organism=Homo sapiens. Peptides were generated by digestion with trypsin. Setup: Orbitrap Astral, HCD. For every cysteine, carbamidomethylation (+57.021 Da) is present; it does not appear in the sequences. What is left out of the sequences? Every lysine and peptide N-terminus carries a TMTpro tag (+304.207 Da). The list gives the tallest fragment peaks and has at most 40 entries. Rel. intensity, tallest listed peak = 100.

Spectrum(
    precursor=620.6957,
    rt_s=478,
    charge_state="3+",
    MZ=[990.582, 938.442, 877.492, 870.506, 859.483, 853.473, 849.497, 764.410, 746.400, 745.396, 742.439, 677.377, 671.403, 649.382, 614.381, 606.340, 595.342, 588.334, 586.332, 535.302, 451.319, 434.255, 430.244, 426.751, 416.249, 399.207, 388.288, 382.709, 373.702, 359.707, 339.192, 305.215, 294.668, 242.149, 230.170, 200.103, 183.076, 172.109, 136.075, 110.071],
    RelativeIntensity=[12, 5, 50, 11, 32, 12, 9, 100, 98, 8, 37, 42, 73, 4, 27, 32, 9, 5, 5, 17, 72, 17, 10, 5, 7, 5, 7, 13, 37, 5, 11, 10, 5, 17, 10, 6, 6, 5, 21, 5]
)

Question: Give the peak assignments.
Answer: 764.410 b5; 746.400 b5-H2O; 671.403 y3; 451.319 y1; 877.492 b6; 677.377 b4; 742.439 y4; 859.483 b6-H2O; 606.340 b3; 614.381 y2; 136.075 immonium Y; 434.255 b1; 242.149 internal-LQ; 535.302 b2; 990.582 b7; 853.473 y5-NH3; 305.215 whole tag; 849.497 a6; 200.103 internal-QA; 588.334 b3-H2O; 172.109 internal-QA-CO; 649.382 a4

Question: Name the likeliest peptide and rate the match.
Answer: ETAASLLQAGYK (0.99)

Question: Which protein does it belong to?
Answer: Prothrombin (F2, P00734), residues 487 to 498.

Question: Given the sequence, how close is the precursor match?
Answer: Referenced to the computed m/z of 620.6956, the error is +0.2 ppm.